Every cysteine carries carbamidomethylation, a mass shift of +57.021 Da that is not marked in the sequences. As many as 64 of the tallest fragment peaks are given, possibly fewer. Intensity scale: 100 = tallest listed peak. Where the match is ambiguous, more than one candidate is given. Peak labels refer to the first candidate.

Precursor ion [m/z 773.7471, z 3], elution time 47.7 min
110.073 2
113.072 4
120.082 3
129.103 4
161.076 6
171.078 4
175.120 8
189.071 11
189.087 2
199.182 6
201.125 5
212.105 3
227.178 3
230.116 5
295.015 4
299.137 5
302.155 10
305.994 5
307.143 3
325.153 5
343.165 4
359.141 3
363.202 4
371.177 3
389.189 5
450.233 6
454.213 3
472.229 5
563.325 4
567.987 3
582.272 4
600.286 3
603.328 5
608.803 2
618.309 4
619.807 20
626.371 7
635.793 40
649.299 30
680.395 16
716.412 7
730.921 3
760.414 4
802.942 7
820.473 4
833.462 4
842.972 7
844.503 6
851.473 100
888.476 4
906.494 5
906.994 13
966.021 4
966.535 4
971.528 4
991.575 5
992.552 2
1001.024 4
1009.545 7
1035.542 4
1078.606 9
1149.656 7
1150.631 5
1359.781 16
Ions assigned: 120.082: imm. F | 161.076: a2 | 189.071: b2 | 189.087: int(ST) | 302.155: b3 | 363.202: int(SFK) | 371.177: b4-H2O | 389.189: b4 | 472.229: b5-H2O | 600.286: b6-H2O | 603.328: y6 | 680.395: y13(2+) | 716.412: y7 | 730.921: y14(2+) | 802.942: y16(2+) | 842.972: y17-NH3(2+) | 844.503: y8 | 851.473: y17(2+) | 906.494: b18-H2O(2+) | 906.994: b18-NH3(2+) | 966.021: y19(2+) | 991.575: y9 | 1001.024: y20-NH3(2+) | 1009.545: y20(2+) | 1078.606: y10 | 1149.656: y11 | 1359.781: y13
Leading candidate: GMISTQPGSTPLASFKILALESA
How sure: high, 90%
Modified residues: none
Chemical formula: C103H171N25O33S
Precursor error: +0.1 ppm
Explained intensity: 54%
Cleavages seen: 13 of 22
Species: Homo sapiens
Order not shown by the fragments: G1-M2, T5-Q6, G8-S9, P11-L12, L18-A23

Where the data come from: Organism(s): Homo sapiens. Fragmentation method: HCD.